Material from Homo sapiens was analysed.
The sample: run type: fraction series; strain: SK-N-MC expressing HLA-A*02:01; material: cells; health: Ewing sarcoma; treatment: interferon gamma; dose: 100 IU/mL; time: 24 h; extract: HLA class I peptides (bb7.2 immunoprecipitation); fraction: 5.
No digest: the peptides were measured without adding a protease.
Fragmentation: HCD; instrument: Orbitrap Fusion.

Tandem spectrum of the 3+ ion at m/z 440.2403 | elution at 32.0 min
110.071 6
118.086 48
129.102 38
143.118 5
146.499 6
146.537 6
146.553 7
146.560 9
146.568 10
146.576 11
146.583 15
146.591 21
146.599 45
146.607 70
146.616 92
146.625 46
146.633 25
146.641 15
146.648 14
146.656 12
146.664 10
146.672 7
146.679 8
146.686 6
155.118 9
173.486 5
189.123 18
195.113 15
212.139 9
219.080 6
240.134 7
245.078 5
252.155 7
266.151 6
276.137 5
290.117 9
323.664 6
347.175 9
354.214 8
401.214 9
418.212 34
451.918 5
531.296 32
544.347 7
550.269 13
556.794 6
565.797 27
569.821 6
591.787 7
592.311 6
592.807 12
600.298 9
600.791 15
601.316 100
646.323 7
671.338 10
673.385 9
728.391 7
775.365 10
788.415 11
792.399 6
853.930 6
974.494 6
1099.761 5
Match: KM(+15.99)AAIDEKVQAV, probability 99%
Modifications: oxidation on M2; Precursor mass error: +2.1 ppm; Backbone bonds with an ion: 8 of 11; Protein: Tetratricopeptide repeat protein 28 (TTC28, Q96AY4); Measured neutral mass: 1317.699 Da; Residues whose order the peaks leave open: K1-M2, K8-Q10
Fragment annotation: y1 118.086, y2 189.123, b2-CH4SO 212.139, b5++ 266.151, b2 276.137, M(+15.99)AA internal 290.117, b6++ 323.664, b3 347.175, b4-CH4SO 354.214, b4 418.212, b5 531.296, y5 544.347, b10-H2O++ 556.794, b10++ 565.797, b11-H2O++ 592.311, b11-NH3++ 592.807, b11++ 601.316, b6 646.323, y6 673.385, b7 775.365, y7 788.415